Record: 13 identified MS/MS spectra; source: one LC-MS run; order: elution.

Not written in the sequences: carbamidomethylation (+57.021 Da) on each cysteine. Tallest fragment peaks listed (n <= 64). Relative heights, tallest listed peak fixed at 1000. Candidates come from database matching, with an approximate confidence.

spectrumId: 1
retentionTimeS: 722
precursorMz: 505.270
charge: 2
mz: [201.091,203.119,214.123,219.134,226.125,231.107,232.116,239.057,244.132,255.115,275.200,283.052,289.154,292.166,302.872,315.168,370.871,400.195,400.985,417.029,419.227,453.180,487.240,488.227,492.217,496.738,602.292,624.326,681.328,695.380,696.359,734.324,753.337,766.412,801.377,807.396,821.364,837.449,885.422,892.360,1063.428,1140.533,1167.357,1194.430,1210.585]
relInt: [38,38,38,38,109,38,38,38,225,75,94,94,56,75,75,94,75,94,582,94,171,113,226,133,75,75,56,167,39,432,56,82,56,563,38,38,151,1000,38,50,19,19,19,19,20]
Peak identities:
695.380 y6
766.412 y7
837.449 y8
419.227 y8++
244.132 b3
315.168 b4
292.166 int. YK
Top hit: TAAAAADYKK
Certainty: fairly confident
Alternatives: n/a

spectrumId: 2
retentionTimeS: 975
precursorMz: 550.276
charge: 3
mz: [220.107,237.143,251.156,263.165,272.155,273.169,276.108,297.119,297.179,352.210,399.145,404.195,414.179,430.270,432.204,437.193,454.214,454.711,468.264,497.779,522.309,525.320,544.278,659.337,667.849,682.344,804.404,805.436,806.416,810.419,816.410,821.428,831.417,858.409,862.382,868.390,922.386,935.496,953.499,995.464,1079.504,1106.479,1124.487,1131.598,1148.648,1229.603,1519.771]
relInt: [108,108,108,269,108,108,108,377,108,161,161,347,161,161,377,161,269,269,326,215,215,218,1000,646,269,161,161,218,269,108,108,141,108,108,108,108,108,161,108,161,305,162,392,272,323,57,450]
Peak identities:
525.320 y4
263.165 y4++
935.496 y8
468.264 y8++
1148.648 y10
667.849 y12++
1519.771 y14
454.711 b9++
1124.487 b11
821.428 y7-NH3
1131.598 y10-NH3
659.337 y12-NH3++
297.119 b3-H2O
1106.479 b11-H2O
544.278 parent-H2O+++
Top hit: EGQGEGRPPTDRPPR
Certainty: fairly confident
Alternatives: n/a

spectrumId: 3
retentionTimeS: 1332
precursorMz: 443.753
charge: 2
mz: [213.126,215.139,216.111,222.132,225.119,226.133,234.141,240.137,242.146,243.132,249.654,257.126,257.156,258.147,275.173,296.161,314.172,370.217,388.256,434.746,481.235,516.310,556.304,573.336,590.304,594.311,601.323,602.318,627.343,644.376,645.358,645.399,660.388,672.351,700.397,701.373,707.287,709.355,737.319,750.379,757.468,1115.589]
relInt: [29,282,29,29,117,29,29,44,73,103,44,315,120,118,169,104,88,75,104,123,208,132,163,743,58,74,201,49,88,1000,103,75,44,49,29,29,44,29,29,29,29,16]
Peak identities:
275.173 y2
388.256 y3
516.310 y4
573.336 y5
644.376 y6
757.468 y7
243.132 b2
314.172 b3
258.147 y2-NH3
556.304 y5-NH3
627.343 y6-NH3
225.119 b2-H2O
296.161 b3-H2O
481.235 b5-H2O
215.139 a2
434.746 parent-H2O++
257.126 int. AGQ
Top hit: ELAGQIQK
Certainty: confident
Alternatives: n/a

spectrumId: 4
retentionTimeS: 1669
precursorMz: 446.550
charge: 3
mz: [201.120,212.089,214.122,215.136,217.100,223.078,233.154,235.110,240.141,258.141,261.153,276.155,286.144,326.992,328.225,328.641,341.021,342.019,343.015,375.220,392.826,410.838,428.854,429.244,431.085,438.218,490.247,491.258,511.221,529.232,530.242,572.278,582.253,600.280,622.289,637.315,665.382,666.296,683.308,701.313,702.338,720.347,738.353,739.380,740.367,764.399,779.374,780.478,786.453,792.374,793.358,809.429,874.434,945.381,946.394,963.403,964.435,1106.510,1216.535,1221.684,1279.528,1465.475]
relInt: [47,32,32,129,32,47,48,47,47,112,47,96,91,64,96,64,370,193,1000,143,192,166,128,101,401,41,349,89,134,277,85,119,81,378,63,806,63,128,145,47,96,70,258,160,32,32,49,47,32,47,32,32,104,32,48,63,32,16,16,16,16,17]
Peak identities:
276.155 y2
375.220 y3
490.247 y4
637.315 y5
738.353 y6
286.144 b2
529.232 b4
701.313 b6
963.403 b8
258.141 y2-H2O
720.347 y6-H2O
792.374 y7-NH3
511.221 b4-H2O
582.253 b5-H2O
683.308 b6-H2O
946.394 b8-NH3
Top hit: ERENATFDVEK
Certainty: confident
Alternatives: n/a

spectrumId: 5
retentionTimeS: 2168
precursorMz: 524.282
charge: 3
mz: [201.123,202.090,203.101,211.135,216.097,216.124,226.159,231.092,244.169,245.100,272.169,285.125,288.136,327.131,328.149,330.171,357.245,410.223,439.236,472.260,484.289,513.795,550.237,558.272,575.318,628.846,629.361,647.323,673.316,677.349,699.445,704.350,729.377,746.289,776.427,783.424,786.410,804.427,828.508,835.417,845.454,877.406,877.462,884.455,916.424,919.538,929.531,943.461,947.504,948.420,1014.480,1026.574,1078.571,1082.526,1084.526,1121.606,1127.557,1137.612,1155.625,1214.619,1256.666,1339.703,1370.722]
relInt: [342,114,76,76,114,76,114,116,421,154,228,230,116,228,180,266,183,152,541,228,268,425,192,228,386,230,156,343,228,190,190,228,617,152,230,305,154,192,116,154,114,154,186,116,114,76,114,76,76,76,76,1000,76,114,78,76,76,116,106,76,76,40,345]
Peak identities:
244.169 y2
357.245 y3
699.445 y6
929.531 y8
1026.574 y9
513.795 y9++
1155.625 y10
1256.666 y11
628.846 y11++
1370.722 y12
729.377 y13++
201.123 b2
1137.612 y10-H2O
677.349 y12-NH3++
1082.526 b10-NH3
704.350 b13-NH3++
328.149 int. TEP
Top hit: LSNTEPTEVKDLPK
Certainty: confident
Alternatives: n/a

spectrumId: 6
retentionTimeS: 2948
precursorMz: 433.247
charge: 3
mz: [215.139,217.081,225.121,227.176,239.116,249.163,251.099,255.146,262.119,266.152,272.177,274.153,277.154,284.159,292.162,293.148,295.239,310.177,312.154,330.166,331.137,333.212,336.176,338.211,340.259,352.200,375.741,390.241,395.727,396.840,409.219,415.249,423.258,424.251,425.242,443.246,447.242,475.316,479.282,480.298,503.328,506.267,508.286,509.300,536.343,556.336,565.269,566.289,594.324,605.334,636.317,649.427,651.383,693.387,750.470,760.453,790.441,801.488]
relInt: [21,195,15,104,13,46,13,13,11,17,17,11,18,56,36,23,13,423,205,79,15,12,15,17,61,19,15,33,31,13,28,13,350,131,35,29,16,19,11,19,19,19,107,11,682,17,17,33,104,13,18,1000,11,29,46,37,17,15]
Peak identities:
333.212 y3
594.324 y5
693.387 y6
790.441 y7
395.727 y7++
239.116 b2
352.200 b3
409.219 b4
508.286 b5
605.334 b6
Top hit: THLGVPVFNSVK
Certainty: fairly confident
Alternatives: n/a

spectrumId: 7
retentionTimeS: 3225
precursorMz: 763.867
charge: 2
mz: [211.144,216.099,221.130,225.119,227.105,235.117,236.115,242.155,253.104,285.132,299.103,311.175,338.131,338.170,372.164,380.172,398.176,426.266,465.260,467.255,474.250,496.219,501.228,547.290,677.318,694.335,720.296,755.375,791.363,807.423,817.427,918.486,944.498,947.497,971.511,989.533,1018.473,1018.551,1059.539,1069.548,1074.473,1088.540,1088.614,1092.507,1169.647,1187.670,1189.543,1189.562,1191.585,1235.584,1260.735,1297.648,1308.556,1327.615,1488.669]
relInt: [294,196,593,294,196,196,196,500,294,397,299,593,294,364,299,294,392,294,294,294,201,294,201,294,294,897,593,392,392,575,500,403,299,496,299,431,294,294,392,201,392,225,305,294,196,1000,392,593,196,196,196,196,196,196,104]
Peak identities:
807.423 y6
944.498 y7
1059.539 y8
720.296 b6
1189.543 b10
677.318 y5-NH3
311.175 a3
Top hit: [Gln->pyro-Glu]-QNIEDHLVQEYR
Certainty: fairly confident
Alternatives: n/a

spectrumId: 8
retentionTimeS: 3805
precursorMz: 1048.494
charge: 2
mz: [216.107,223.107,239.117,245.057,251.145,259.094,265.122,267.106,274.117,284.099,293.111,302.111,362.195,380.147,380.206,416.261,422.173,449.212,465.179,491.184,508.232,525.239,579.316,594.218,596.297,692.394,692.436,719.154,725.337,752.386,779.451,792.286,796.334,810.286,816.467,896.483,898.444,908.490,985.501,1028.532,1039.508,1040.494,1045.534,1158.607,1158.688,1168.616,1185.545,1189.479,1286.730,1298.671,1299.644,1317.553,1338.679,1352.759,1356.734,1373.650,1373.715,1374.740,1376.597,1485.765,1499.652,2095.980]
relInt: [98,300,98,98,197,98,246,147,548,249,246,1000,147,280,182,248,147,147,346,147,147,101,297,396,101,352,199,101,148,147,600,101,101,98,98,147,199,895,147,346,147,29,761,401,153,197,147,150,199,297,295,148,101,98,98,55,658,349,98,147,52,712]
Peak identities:
416.261 y3
579.316 y4
779.451 y6
908.490 y7
1045.534 y8
1158.607 y9
1373.715 y11
302.111 b2
465.179 b3
594.218 b4
810.286 b6
1317.553 b10
1028.532 y8-NH3
284.099 b2-H2O
792.286 b6-H2O
1499.652 b12-H2O
274.117 a2
2095.980 parent
259.094 int. EE
267.106 int. HE
293.111 int. YE
Top hit: DWYEESQLHESIYQLR
Certainty: confident
Alternatives: n/a

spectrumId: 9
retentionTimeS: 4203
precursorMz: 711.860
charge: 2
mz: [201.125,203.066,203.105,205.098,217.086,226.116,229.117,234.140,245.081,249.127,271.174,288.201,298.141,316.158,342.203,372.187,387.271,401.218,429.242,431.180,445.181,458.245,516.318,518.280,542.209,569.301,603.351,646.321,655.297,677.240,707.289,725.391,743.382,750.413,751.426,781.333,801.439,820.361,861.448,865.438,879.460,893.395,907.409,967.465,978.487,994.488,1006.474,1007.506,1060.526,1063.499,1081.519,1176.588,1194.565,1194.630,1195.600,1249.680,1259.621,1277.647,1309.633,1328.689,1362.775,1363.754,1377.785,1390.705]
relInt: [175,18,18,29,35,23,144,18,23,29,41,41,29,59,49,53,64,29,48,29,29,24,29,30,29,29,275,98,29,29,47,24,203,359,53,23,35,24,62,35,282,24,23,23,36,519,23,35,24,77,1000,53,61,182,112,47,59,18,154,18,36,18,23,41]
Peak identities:
288.201 y2
387.271 y3
516.318 y4
603.351 y5
750.413 y6
879.460 y7
994.488 y8
1081.519 y9
1309.633 y11
229.117 b2
342.203 b3
429.242 b4
820.361 b7
907.409 b8
271.174 y2-NH3
861.448 y7-H2O
1063.499 y9-H2O
1176.588 y10-H2O
646.321 y11-H2O++
655.297 b6-H2O
201.125 a2
203.066 int. SD
431.180 int. DISD
Top hit: LDISDEFSEVIR
Certainty: confident
Alternatives: n/a

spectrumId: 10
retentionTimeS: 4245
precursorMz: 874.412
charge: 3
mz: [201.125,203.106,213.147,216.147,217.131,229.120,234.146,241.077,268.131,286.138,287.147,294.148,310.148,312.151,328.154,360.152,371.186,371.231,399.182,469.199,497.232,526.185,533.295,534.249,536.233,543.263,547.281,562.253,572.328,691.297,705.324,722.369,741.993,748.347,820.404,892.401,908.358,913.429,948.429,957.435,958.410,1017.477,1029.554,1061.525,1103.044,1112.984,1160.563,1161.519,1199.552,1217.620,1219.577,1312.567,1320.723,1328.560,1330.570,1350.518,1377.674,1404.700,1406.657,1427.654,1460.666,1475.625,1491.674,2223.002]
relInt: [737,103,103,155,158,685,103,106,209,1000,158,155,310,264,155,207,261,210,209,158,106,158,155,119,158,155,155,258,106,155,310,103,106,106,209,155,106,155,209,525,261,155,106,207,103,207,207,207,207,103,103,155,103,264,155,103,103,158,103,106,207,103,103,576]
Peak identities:
234.146 y2
533.295 y5
957.435 y9
1199.552 y11
1427.654 y13
948.429 y17++
2223.002 y20
229.120 b2
286.138 b3
287.147 y6-NH3++
705.324 y13-H2O++
268.131 b3-H2O
201.125 a2
562.253 int. PTEAY
Top hit: DLGLPTEAYFSVEEIHDDGTPTSK
Certainty: fairly confident
Alternatives: n/a

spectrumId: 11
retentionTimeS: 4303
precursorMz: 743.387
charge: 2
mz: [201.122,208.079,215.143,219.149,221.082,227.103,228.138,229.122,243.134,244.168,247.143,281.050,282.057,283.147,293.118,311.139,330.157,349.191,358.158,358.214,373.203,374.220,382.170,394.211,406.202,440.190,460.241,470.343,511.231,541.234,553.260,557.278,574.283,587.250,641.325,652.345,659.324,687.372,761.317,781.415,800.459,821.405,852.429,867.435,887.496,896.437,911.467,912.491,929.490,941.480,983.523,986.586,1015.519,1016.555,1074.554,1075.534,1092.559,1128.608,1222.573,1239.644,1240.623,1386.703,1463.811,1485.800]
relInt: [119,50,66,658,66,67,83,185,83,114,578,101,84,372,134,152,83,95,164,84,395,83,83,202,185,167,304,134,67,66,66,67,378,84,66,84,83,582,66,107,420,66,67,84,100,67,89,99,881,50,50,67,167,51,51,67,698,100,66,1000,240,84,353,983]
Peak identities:
244.168 y2
358.214 y3
781.415 y6
1015.519 y8
1128.608 y9
1386.703 y11
229.122 b2
358.158 b3
852.429 b7
1239.644 y10-H2O
1240.623 y10-NH3
201.122 a2
Top hit: VEELYAFLYNPK
Certainty: confident
Alternatives: n/a

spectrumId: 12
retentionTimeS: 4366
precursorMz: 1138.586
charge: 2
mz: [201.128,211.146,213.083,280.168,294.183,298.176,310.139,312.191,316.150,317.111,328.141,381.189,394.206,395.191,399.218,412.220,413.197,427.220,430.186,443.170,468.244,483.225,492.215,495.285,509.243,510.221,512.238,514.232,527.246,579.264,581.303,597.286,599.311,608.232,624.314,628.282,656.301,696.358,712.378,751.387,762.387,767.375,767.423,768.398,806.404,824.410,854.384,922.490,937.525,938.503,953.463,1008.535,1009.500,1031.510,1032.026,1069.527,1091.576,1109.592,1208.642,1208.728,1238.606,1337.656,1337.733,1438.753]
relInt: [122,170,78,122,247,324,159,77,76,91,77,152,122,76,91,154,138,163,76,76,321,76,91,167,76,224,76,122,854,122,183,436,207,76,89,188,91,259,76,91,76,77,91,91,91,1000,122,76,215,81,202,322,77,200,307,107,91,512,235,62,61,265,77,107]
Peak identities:
294.183 y2
468.244 y4
597.286 y5
696.358 y6
824.410 y8
1008.535 y10
1109.592 y11
1208.642 y12
1438.753 y14
768.398 y15++
1031.510 y20++
312.191 b3
806.404 y8-H2O
1091.576 y11-H2O
298.176 int. PLS
316.150 int. VES
317.111 int. SND
412.220 int. PLSN
427.220 int. PTEV
527.246 int. PLSND
Top hit: LTPLSNDPTEVTAIGAVESSFK
Certainty: confident
Alternatives: n/a

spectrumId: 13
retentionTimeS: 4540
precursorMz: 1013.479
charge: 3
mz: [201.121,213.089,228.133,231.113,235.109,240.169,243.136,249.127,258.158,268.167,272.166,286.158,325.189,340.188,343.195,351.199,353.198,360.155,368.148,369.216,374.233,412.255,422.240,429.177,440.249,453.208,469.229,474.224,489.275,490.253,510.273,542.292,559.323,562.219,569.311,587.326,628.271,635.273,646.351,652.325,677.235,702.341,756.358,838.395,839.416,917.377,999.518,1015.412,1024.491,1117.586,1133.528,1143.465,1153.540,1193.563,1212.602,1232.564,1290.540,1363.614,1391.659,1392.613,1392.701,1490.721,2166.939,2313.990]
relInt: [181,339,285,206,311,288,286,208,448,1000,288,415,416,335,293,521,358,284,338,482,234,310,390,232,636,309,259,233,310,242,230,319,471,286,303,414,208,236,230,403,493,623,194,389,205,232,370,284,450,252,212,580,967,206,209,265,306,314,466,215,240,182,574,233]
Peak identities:
374.233 y3
489.275 y4
652.325 y5
838.395 y6
1024.491 y7
1153.540 y8
1391.659 y10
1490.721 y11
2166.939 y17
2313.990 y18
286.158 b2
258.158 a2
268.167 int. PGL
343.195 int. GLTA
360.155 int. FPD
369.216 int. PGLT
440.249 int. PGLTA
453.208 int. DVTH
562.219 int. PDFSD
Top hit: VWPGLTAFPDFSDDVTHEWWYDNLK
Certainty: fairly confident
Alternatives: n/a

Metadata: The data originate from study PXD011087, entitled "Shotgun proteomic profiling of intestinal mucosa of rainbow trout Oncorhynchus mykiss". The sample was obtained from Oncorhynchus mykiss. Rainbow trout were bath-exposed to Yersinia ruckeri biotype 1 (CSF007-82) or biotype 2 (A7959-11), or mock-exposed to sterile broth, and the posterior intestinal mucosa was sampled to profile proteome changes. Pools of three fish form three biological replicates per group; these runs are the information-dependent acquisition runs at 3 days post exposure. Sample conditions: material: posterior intestinal mucosa; treatment: Yersinia ruckeri biotype 2 (A7959-11) bath exposure; time: 3 days post exposure; extract: FASP tryptic digest. Enzymatic digestion was performed using trypsin. Note that the instrument was TripleTOF 5600.